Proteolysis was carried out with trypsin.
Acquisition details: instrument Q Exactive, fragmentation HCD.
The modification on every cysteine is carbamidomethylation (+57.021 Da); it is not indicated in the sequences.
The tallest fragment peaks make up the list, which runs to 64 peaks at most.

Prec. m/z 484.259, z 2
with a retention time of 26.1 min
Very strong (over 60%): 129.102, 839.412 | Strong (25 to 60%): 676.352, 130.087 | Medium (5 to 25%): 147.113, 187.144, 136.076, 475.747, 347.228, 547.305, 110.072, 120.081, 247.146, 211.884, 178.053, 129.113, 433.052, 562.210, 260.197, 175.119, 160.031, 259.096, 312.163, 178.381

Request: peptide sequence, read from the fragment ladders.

Taking the precursor at m/z 484.259 with its charge of 2+, we get a neutral mass of 966.503 Da.

y series, read from the C-terminus, starting from water plus a proton (19.018):
y1 147.113: +128.095 = K
y2 260.197: +113.084 = L/I
y3 347.228: +87.031 = S
y5 547.305: +200.077 = a gap that fits A + E (order open)
y6 676.352: +129.047 = E
y7 839.412: +163.060 = Y
MH+ minus the last y ion: 128.10 = K

Partial sequence: KYE(200.077 Da)SLK. Leu and Ile weigh the same, so both are written L.

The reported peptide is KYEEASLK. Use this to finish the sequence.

200.077 Da is EA, whose residues add up to 200.080.
Whole peptide: calculated 966.502 Da, measured 966.503.

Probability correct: 99%
Peak assignments: 129.10 = y1-18, 130.09 = y1-17, 136.08 = imm Y, 147.11 = y1, 260.20 = y2, 347.23 = y3, 475.75 = precursor-17(2+), 547.31 = y5, 676.35 = y6, 839.41 = y7